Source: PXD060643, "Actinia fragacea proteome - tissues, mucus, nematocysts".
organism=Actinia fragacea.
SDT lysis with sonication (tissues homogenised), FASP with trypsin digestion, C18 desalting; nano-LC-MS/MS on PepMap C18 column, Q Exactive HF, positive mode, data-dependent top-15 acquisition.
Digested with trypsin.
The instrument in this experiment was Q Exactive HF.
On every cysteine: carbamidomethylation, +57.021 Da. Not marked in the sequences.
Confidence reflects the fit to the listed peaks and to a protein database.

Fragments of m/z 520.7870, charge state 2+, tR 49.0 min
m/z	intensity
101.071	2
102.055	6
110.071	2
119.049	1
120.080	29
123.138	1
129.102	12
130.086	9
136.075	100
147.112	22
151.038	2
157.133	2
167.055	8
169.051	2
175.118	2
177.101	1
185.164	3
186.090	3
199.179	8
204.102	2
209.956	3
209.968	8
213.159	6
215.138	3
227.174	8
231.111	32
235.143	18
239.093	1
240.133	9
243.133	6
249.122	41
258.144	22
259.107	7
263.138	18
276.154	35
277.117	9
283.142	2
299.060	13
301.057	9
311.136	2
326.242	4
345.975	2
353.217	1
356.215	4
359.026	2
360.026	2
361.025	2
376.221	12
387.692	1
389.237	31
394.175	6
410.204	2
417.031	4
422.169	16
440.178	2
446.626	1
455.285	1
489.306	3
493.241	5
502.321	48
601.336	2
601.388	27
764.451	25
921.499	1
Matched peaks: 147.112: y1 +K | 276.154: y2 +E | 389.237: y3 +I | 502.321: y4 +I | 601.388: y5 +V | 764.451: y6 +Y | 277.117: b2 +EF | 440.178: b3 +Y | 129.102: y1-H2O | 130.086: y1-NH3 | 258.144: y2-H2O | 259.107: b2-H2O | 422.169: b3-H2O | 102.055: a1 | 249.122: a2 | 185.164: internal VI-CO | 199.179: internal II-CO | 213.159: internal VI | 215.138: internal IE-CO | 227.174: internal II | 235.143: internal YV-CO | 243.133: internal IE | 263.138: internal YV | 283.142: internal FY-CO | 311.136: internal FY | 326.242: internal VII | 356.215: internal IIE | 376.221: internal YVI | 410.204: internal FYV | 455.285: internal VIIE | 489.306: internal YVII | 120.080: imm(F) | 136.075: imm(Y)
Rank 1: EFYVIIEK (prob. 99%)
Explained intensity: 80% | Bonds covered: 6 of 7 | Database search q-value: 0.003 | Source protein: ZP domain-containing protein-like isoform X1 (LOC116301747, A0A6P8IIX6) | Position in protein: 515-522 | Measured neutral mass: 1039.559 Da | Order not fixed by the main ion series: E1-F2